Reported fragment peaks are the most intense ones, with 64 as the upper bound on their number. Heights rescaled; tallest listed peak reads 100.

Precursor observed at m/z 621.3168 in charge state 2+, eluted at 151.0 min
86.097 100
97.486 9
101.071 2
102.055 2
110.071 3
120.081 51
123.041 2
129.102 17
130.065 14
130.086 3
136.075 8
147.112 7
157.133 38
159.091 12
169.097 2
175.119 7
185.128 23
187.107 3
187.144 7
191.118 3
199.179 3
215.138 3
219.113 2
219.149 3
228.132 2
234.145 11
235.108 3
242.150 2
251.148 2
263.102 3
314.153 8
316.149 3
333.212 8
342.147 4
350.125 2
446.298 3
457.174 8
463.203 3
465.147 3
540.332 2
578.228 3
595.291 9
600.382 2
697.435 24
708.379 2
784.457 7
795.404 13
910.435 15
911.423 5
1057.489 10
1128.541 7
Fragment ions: {"147.11": "y1 +K", "234.15": "y2 +S", "333.21": "y3 +V", "446.30": "y4 +L", "595.29": "y5 +C(mmts)", "708.38": "y6 +L", "795.40": "y7 +S", "910.44": "y8 +D", "1057.49": "y9 +F", "1128.54": "y10 +A", "185.13": "b2 +LA", "129.10": "y1-H2O", "130.09": "y1-NH3", "157.13": "a2", "169.10": "internal VS-H2O", "187.11": "internal VS", "191.12": "internal AF-CO", "219.11": "internal AF", "235.11": "internal FD-CO", "263.10": "internal FD", "316.15": "internal DSL", "463.20": "internal SLC(mmts)L", "465.15": "internal DSLC(mmts)", "86.10": "imm L/I", "120.08": "imm F"}
Best hit: LAFDSLC(mmts)LVSK
Estimated confidence: 99%
Other possibilities: none close
Modifications: methylthio (MMTS) blocking on C7; Monoisotopic mass: 1240.6196 Da; Intensity explained: 70%; Bond coverage: 10 of 10; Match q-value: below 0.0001; Protein match: Midasin (MDN1, Q12019); Residues: 4723-4733; Neutral mass: 1240.619 Da; Stretches of unproven order: none

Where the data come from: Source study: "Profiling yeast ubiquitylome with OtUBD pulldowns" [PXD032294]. The sample is from Saccharomyces cerevisiae. Recorded for this sample: material: whole cell lysate, affinity pulldown eluate; medium: YPD; time: mid-exponential phase. Peptides were generated by digestion with trypsin. Run on Q Exactive.